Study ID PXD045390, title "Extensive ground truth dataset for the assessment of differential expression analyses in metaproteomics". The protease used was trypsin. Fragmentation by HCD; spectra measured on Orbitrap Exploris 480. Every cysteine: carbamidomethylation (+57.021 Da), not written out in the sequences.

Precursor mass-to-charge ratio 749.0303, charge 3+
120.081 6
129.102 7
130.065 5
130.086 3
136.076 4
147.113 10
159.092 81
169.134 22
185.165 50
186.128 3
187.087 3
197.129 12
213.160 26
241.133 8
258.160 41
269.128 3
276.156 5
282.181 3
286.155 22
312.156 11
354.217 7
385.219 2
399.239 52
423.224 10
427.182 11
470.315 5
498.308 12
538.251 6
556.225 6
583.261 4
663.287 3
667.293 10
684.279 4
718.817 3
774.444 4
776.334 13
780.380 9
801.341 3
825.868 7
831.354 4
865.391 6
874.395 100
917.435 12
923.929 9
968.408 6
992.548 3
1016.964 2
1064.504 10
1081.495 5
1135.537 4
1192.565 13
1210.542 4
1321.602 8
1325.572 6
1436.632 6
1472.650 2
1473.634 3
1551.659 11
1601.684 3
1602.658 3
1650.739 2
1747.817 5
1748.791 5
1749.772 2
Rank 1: LVWVPVDDEGAFHIEDFEK
Match probability: 0.99
Other candidates: none
Calculated monoisotopic mass: 2244.0739 Da; Matched intensity: 85%; Bond coverage: 17 of 18; Neutral mass: 2244.069 Da; Order not shown by the fragments: L1-V2
Fragment ions:
147.11 → y1 +K
276.16 → y2 +E
423.22 → y3 +F
538.25 → y4 +D
667.29 → y5 +E
780.38 → y6 +I
917.44 → y7 +H
1064.50 → y8 +F
1135.54 → y9 +A
1192.57 → y10 +G
1321.60 → y11 +E
1436.63 → y12 +D
718.82 → y12(2+)
1551.66 → y13 +D
776.33 → y13(2+)
1650.74 → y14 +V
825.87 → y14(2+)
874.40 → y15(2+) +P
923.93 → y16(2+) +V
1016.96 → y17(2+) +W
213.16 → b2 +LV
399.24 → b3 +W
498.31 → b4 +V
129.10 → y1-H2O
130.09 → y1-NH3
865.39 → y15-H2O(2+)
185.17 → a2
470.32 → a4
169.13 → int(VP-CO)
197.13 → int(VP)
258.16 → int(VW-CO)
286.16 → int(VW)
312.16 → int(PVD)
427.18 → int(PVDD)
556.23 → int(PVDDE)
120.08 → Imm-F
159.09 → Imm-W